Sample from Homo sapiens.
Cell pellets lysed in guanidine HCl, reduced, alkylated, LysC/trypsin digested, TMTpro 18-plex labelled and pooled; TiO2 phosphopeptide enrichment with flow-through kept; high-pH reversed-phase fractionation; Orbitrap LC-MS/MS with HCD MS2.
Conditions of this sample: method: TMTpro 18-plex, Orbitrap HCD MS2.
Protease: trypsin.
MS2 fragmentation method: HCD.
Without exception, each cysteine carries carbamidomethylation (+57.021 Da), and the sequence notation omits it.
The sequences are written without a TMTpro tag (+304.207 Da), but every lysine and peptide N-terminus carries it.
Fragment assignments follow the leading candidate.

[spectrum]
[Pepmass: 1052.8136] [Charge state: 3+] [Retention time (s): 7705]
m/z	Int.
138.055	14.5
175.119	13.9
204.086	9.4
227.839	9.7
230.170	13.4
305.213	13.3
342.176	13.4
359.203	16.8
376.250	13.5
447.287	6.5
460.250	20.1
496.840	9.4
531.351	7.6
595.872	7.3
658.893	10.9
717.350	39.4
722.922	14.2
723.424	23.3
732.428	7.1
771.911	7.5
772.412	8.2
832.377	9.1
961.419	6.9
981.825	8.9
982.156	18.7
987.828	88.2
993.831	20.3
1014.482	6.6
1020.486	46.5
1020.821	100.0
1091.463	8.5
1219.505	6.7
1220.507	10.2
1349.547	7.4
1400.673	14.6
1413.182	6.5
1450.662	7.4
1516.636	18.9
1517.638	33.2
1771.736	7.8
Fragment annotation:
175.119 y1
305.213 tag ion
342.176 y3-NH3
359.203 y3
376.250 b1
447.287 b2
460.250 y4
496.840 b4 2+
531.351 b5-H3PO4 2+
595.872 b6-H3PO4 2+
717.350 y6
771.911 b9-H3PO4 2+
772.412 b9-H3PO4 2+ M+1
832.377 y7
961.419 y8
1219.505 y10
1516.636 y13
1517.638 y13 M+1
Proposed sequence: AAKLS[+79.9663]EGS[+79.9663]QPAEEEEDQETPSR (0.99)
Error: -0.1 ppm | Share of listed intensity explained: 36% | Bond coverage: 11 of 21 | Source protein: Apoptotic chromatin condensation inducer in the nucleus (ACIN1, Q9UKV3) | Protein positions: 236-257 | Taxon: Homo sapiens | Observed mass: 3155.419 Da | Residues the ladder does not order: K3-L4, S5-Q9, P10-E12, Q17-E18, P20-S21